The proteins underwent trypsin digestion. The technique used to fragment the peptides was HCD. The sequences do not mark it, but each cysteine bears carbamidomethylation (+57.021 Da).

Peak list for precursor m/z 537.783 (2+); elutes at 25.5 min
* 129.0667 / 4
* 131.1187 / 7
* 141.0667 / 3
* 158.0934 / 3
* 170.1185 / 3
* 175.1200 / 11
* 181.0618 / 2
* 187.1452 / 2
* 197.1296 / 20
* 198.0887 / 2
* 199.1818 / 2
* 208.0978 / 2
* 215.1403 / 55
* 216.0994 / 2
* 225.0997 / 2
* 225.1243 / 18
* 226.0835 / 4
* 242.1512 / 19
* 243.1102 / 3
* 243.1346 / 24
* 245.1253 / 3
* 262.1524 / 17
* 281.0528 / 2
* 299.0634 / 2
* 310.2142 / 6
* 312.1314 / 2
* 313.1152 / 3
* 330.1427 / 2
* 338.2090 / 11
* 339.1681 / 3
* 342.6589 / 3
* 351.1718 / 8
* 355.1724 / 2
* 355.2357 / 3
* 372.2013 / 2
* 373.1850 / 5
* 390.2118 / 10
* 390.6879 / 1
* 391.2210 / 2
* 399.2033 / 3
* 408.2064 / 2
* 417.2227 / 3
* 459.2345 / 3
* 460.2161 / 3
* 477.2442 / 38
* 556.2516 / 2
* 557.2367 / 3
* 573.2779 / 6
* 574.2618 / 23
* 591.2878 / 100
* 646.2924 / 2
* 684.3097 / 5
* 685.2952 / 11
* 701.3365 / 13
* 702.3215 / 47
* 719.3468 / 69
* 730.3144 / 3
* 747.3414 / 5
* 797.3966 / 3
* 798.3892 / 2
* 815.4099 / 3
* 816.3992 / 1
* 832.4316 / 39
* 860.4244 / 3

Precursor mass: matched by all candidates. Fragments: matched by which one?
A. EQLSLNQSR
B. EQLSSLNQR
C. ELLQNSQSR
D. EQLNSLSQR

Candidate C.

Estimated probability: 0.99
Peaks accounted for: y(1)-NH3 158.0934 | y(1) 175.1200 | int. SQ-H2O 198.0887 | a(2) 215.1403 | int. SQ 216.0994 | b(2)-H2O 225.1243 | int. LQ 242.1512 | int. QN 243.1102 | b(2) 243.1346 | y(2)-NH3 245.1253 | y(2) 262.1524 | int. QNS-H2O 312.1314 | int. QNS 330.1427 | b(3)-H2O 338.2090 | y(6)-H2O^2+ 351.1718 | int. LLQ 355.2357 | y(3)-H2O 372.2013 | y(3)-NH3 373.1850 | y(3) 390.2118 | y(7)-NH3^2+ 408.2064 | y(4)-H2O 459.2345 | y(4)-NH3 460.2161 | y(4) 477.2442 | y(5)-H2O 573.2779 | y(5)-NH3 574.2618 | y(5) 591.2878 | y(6)-H2O 701.3365 | y(6)-NH3 702.3215 | y(6) 719.3468 | y(7)-NH3 815.4099 | y(7) 832.4316